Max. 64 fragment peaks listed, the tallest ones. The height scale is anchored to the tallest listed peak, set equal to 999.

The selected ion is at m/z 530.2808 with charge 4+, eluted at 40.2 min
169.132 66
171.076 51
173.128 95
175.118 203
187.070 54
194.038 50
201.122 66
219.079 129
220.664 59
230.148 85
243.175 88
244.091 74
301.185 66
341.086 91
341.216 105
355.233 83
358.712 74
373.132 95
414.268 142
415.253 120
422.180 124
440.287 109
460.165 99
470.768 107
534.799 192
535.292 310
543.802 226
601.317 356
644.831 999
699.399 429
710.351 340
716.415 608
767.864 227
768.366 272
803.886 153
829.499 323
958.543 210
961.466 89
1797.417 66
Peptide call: TKALVADMSDQEIWNLKR
Confidence: 99%
Modified residues: none
Molecular formula: C92H152N26O29S
Error: +0.1 ppm
Backbone bonds with an ion: 12 of 17
Precursor neutral mass: 2117.094 Da
Fragment annotation:
* 644.831 = y10^2+
* 716.415 = y5
* 699.399 = b7
* 601.317 = y9^2+
* 710.351 = y11^2+
* 829.499 = y6
* 535.292 = y8-NH3^2+
* 768.366 = y12^2+ 13C
* 767.864 = y12^2+
* 543.802 = y8^2+
* 958.543 = y7
* 175.118 = y1
* 534.799 = y8-H2O^2+
* 414.268 = b4
* 219.079 = internal-MS
* 415.253 = y6^2+
* 470.768 = y7-H2O^2+
* 460.165 = internal-SDQE
* 373.132 = internal-DQE
* 230.148 = b2
* 355.233 = internal-ALVA
* 244.091 = internal-DQ
* 358.712 = y5^2+
* 301.185 = b3
* 187.070 = internal-AD

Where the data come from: Species of origin: Mycolicibacterium smegmatis. The sample: material: cells; genotype: ApeB-FLAG; treatment: anhydrotetracycline induction; dose: 10 ng/mL anhydrotetracycline; time: stationary phase (24 h); medium: Middlebrook 7H9 with 0.2% glycerol and 0.05% Tween 80; extract: anti-FLAG immunoprecipitation eluate. Proteolytic enzyme: trypsin. The spectra come from Orbitrap Fusion Lumos, and fragmentation was by HCD.